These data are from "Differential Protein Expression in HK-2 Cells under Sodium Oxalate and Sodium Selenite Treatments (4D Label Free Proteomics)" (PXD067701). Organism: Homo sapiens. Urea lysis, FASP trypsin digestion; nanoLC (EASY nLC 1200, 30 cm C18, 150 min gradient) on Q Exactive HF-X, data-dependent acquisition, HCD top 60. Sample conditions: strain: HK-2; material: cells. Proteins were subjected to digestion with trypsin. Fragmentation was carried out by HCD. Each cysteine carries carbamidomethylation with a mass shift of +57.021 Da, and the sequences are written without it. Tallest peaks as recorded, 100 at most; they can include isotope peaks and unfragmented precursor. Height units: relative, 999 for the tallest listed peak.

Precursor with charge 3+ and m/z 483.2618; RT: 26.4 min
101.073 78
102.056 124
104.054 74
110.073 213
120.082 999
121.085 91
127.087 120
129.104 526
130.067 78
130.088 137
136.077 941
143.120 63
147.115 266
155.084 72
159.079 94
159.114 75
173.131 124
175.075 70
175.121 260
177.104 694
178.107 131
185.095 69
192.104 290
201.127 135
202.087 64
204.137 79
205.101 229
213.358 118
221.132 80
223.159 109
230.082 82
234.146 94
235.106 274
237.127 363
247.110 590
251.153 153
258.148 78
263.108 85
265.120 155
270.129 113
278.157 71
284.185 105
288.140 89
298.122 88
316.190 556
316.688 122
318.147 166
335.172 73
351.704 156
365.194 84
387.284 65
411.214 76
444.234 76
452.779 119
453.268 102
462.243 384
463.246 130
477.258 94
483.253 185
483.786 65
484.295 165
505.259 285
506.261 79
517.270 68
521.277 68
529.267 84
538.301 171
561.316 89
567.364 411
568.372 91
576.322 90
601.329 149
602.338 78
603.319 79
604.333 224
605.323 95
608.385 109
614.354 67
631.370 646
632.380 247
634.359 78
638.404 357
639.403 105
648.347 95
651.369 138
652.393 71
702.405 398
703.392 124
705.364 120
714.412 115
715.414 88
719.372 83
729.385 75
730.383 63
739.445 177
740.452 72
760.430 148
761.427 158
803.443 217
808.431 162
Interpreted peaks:
y1+ +K	147.115
y2+ +M	278.157
y4+ +PS	462.243
y5+ +V	561.316
y6+ +S	648.347
y7+ +A	719.372
b2+ +SL	201.127
b6+	614.354
b7+ +D	729.385
b7++	365.194
b9++ +AS	444.234
y1-H2O+	129.104
y1-NH3+	130.088
a2+	173.131
prec-H2O+++	477.258
Imm-M	104.054
y4+ isotope	463.246
b7+ isotope	730.383
Likeliest peptide: SLKGDLDASVPSMK
Posterior probability: 90%
PTMs: none
Elemental formula: C61H106N16O22S
Calculated mass: 1446.7388 Da
Precursor mass error: +17.1 ppm
Intensity explained: 15%
Bond coverage: 8 of 13
Source protein: Neuroblast differentiation-associated protein AHNAK (AHNAK, Q09666)
Protein positions: 5310-5323